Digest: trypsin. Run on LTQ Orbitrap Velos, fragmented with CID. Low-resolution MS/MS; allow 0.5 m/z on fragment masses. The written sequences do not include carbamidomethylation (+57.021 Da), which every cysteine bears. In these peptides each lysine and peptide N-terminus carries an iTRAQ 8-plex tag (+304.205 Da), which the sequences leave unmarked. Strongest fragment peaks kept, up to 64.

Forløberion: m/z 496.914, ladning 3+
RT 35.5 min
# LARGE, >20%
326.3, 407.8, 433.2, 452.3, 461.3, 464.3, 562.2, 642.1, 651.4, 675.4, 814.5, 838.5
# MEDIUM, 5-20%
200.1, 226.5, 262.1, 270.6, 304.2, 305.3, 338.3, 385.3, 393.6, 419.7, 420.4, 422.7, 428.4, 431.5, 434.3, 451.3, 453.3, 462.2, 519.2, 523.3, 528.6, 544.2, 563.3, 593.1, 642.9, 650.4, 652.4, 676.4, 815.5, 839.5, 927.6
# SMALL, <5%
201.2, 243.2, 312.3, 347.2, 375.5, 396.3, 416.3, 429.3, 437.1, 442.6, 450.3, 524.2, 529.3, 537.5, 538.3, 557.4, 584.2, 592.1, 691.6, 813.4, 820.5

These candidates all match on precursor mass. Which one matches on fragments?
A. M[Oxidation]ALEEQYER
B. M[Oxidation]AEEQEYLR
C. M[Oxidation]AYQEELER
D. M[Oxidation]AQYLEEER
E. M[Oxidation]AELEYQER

D: M[Oxidation]AQYLEEER. Matched b and y ions stand at 4 for A, 6 for B, 7 for C, 13 for D and 5 for E.

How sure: almost certain
Fragment assignments: 562.2 -> y4 | 407.8 -> b4++ | 675.4 -> y5 | 838.5 -> y6 | 452.3 -> b1 | 651.4 -> b3 | 814.5 -> b4 | 433.2 -> y3 | 464.3 -> b5++ | 326.3 -> b3++ | 419.7 -> y6++ | 563.3 -> y4 isotope | 338.3 -> y5++ | 676.4 -> y5 isotope | 523.3 -> b2 | 839.5 -> y6 isotope | 519.2 -> y8++ | 453.3 -> b1 isotope | 304.2 -> y2 | 815.5 -> b4 isotope | 652.4 -> b3 isotope | 434.3 -> y3 isotope | 927.6 -> b5 | 524.2 -> b2 isotope